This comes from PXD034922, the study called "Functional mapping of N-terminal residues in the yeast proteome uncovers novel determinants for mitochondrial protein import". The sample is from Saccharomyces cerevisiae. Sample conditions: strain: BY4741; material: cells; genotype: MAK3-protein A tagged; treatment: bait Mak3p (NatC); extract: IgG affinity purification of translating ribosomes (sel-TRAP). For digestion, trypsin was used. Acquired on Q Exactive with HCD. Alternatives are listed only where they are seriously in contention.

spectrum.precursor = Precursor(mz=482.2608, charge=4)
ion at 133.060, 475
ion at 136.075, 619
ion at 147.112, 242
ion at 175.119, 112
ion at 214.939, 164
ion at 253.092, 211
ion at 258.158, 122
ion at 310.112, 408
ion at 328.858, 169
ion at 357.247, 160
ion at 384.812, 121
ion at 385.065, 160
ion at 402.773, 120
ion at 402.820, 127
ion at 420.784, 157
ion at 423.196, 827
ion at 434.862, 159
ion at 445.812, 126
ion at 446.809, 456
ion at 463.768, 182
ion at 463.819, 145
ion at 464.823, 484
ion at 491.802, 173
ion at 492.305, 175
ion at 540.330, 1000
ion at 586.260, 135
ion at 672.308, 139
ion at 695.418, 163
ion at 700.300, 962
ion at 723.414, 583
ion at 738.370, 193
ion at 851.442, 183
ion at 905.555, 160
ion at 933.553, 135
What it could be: {"DHGLYNFPSSVRPVPLK": 0.99}
Mods: none
Theoretical neutral mass: 1925.0159 Da
Precursor mass error: -1.0 ppm
Intensity explained: 52%
Backbone bonds with an ion: 9 of 16
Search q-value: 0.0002
Measured neutral mass: 1925.014 Da
Stretches of unproven order: D1-H2, S9-V14, P15-L16
Matched peaks: 136.075 = imm(Y), 147.112 = y1, 253.092 = b2, 310.112 = b3, 357.247 = y3, 423.196 = b4, 491.802 = y9^2, 492.305 = y9^2 isotope, 540.330 = y10^2, 586.260 = b5, 672.308 = a6, 700.300 = b6